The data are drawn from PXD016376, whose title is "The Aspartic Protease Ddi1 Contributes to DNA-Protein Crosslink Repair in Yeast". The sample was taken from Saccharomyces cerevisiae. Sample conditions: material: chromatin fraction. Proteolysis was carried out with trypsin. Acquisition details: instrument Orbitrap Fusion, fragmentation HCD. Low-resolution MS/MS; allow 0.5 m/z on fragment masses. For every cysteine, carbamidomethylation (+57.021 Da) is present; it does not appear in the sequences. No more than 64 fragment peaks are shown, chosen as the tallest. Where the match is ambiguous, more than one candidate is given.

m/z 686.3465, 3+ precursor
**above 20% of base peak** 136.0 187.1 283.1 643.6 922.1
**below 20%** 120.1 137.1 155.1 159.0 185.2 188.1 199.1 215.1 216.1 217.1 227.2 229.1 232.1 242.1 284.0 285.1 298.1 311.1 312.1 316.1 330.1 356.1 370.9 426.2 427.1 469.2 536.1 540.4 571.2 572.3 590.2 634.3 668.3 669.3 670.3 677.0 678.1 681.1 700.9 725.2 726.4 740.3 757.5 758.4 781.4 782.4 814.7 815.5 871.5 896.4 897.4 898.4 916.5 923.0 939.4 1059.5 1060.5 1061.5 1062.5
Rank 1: TITIDLDPGFEDGR[Label:13C(6)15N(4)]QFGR[Label:13C(6)15N(4)]
ID confidence: near certain, 99%
PTMs: a heavy SILAC label on R14 and a heavy SILAC label on R18
Formula: C77[13C]12H137N17[15N]8O30
Error: +2.3 ppm
Intensity explained: 41%
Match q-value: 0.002
Protein match: Nuclear cap-binding protein subunit 2 (CBC2, Q08920)
Species: Saccharomyces cerevisiae
Neutral mass: 2056.018 Da
Interpreted peaks:
immonium F: 120.1
y1: 185.2
a2: 187.1
b2: 215.1
y2: 242.1
b3-H2O: 298.1
b3: 316.1
y11++: 643.6
y12++: 700.9
y6: 740.3
y13++: 757.5
y14++: 814.7
y15++: 871.5
y16++: 922.1